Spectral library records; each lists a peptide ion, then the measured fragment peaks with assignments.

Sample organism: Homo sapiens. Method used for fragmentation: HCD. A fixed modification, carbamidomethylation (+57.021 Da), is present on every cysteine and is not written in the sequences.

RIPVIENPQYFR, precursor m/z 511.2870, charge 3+
115.087 (I=54)
120.081 (I=181) Imm-F
129.103 (I=55)
147.113 (I=48)
173.129 (I=135)
175.120 (I=169) y1
217.098 (I=59)
225.172 (I=90)
226.084 (I=109)
226.119 (I=161) int PQ
242.198 (I=65) a2
246.182 (I=78)
270.193 (I=164) b2
306.109 (I=106)
322.188 (I=108) y2
347.173 (I=95) y5-NH3^2+
355.686 (I=283) y5^2+
389.185 (I=45) int PQY
395.681 (I=74)
438.320 (I=426) a4
466.315 (I=999) b4
485.253 (I=513) y3
551.405 (I=311) a5
579.400 (I=477) b5
596.286 (I=155) y4-NH3
613.312 (I=290) y4
666.360 (I=47)
680.448 (I=134) a6
693.335 (I=53) y5-NH3
708.443 (I=365) b6
710.363 (I=762) y5
725.470 (I=81)
779.382 (I=69)
805.461 (I=57) b7-NH3
822.486 (I=196) b7
824.393 (I=91)
835.374 (I=47)
911.535 (I=61)
936.424 (I=71) y7-NH3
953.448 (I=50) y7
ID confidence: confident, 99%

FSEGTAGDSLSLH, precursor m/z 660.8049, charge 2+
102.055 (I=162) Imm-E
110.072 (I=264) Imm-H
120.081 (I=999) Imm-F
129.102 (I=80)
136.076 (I=133)
143.118 (I=88)
153.077 (I=108)
156.077 (I=608) y1
159.092 (I=77)
162.091 (I=104)
170.060 (I=86)
175.119 (I=157)
181.072 (I=231)
189.087 (I=80) int SE-CO
207.113 (I=379) a2
217.082 (I=109) int SE
217.097 (I=294) b2-H2O
235.107 (I=310) b2
269.161 (I=172) y2
270.108 (I=98)
274.103 (I=95) int SEG
280.141 (I=337)
334.187 (I=84)
346.139 (I=179) b3-H2O
356.193 (I=262) y3
556.309 (I=202) y5
629.277 (I=167)
651.836 (I=73)
671.343 (I=116)
728.357 (I=487) y7
799.393 (I=347) y8
900.442 (I=111) y9
939.455 (I=93) y10-H2O
940.522 (I=239)
941.524 (I=636)
957.463 (I=399) y10
1040.591 (I=196)
1086.507 (I=163) y11
1139.659 (I=115)
1173.536 (I=135) y12
ID confidence: confident, 99%